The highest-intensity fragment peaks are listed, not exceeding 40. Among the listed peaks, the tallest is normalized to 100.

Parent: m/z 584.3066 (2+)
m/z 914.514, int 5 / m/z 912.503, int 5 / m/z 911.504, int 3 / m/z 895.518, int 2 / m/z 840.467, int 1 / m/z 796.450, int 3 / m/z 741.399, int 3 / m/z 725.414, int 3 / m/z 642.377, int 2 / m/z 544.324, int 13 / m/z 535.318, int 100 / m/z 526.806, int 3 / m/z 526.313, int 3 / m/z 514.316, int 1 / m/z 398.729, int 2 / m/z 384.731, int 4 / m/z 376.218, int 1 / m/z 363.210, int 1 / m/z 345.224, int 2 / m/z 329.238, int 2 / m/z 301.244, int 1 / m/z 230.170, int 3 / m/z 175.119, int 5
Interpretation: [+229.1629]-VNAQT[+79.9663]AVR, probability 99%
Monoisotopic mass: 1166.6012 Da
Share of listed intensity explained: 76%
Protein: Myomesin 2 (Myom2, Q14BI5)
Location: 559-566
Taxon: Mus musculus
Residues the ladder does not order: N2-A3, A6-V7
Assigned peaks: 175.12 is y1; 230.17 is whole tag; 301.24 is a1; 329.24 is b1; 345.22 is y3; 514.32 is b3; 535.32 is prec-H3PO4^2; 642.38 is b4; 725.41 is b5-H3PO4; 741.40 is y7-H3PO4; 796.45 is b6-H3PO4; 895.52 is b7-H3PO4

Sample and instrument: Species: Mus musculus. Sample conditions: strain: C57BL/6J; material: quadriceps muscle; extract: TiO2 phosphopeptide enrichment (acetyl-lysine flow-through); sex: female; mixed groups: young, aged, aged + Corylin, pooled reference. The digest was prepared with trypsin. Acquisition instrument: Orbitrap Fusion Lumos.